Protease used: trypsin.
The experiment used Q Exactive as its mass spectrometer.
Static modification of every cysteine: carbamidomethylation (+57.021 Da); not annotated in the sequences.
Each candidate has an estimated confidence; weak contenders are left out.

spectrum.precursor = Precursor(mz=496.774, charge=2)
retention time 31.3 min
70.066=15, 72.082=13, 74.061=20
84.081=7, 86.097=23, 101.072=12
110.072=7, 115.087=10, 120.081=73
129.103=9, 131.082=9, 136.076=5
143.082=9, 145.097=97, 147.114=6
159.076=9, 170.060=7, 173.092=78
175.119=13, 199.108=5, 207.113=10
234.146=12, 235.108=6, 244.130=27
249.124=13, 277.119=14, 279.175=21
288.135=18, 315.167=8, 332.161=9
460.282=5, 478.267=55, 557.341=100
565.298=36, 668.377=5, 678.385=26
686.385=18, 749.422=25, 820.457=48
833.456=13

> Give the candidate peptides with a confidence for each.
1. TAAALSPFSK | high

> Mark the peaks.
147.114 [y(1)], 234.146 [y(2)], 478.267 [y(4)], 565.298 [y(5)], 678.385 [y(6)], 749.422 [y(7)], 820.457 [y(8)], 173.092 [b(2)], 244.130 [b(3)], 315.167 [b(4)], 129.103 [y(1)-18], 74.061 [a(1)], 145.097 [a(2)], 115.087 [AA-28 internal], 143.082 [AA internal], 207.113 [FS-28 internal], 235.108 [FS internal], 332.161 [SPF internal], 70.066 [imm P], 84.081 [imm K-17], 86.097 [imm L/I], 120.081 [imm F]

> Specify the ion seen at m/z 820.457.
The signal at m/z 820.457 is annotated y(8): the last 8 residues (AALSPFSK), charge 1+.

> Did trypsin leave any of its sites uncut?
No missed cleavages.

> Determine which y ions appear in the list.
y1, y2, y4, y5, y6, y7 and y8.